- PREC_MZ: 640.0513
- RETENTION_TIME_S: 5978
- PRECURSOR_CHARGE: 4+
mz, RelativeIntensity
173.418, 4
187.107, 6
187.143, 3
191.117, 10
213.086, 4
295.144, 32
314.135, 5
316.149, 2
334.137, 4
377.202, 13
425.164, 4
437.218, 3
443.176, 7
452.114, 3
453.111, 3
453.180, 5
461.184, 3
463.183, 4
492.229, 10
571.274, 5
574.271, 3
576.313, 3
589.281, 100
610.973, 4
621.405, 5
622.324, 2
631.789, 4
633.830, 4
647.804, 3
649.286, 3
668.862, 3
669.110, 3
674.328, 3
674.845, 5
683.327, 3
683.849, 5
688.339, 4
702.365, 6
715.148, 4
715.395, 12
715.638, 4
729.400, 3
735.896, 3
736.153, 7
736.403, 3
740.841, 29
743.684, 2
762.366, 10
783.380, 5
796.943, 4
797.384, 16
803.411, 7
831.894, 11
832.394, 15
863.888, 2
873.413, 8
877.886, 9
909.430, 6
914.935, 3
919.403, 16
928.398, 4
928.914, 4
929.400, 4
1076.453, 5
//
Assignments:
m/z 377.20: y3
m/z 492.23: y4
m/z 589.28: y5
m/z 295.14: y5^2
m/z 702.37: y6
m/z 803.41: y7
m/z 334.14: b3
m/z 463.18: b4
m/z 649.29: b5
m/z 762.37: b6
m/z 909.43: b7
m/z 647.80: b10^2
m/z 683.33: b11^2
m/z 740.84: b12^2
m/z 797.38: b13^2
m/z 877.89: b14^2
m/z 928.40: b15^2
m/z 571.27: y5-18
m/z 674.33: b11-18^2
m/z 919.40: b15-18^2
m/z 191.12: a2
m/z 213.09: int(PD)
m/z 314.14: int(PDT)
m/z 316.15: int(EK[+58.0055])
m/z 443.18: int(PDTE)
Matches:
1) AFDEK[+58.0055]LFTFHADIC[+58.0055]TLPDTEK: 75%
2) none of these: 25%
Neutral mass: 2556.176 Da

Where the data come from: Organism(s): Homo sapiens. Experimental condition: strain: adipose-derived mesenchymal stromal cells; material: conditioned medium; treatment: none (resting); extract: proteins retained on 3 kDa filter. Proteolysis was carried out with trypsin. Instrument of acquisition: Orbitrap Fusion.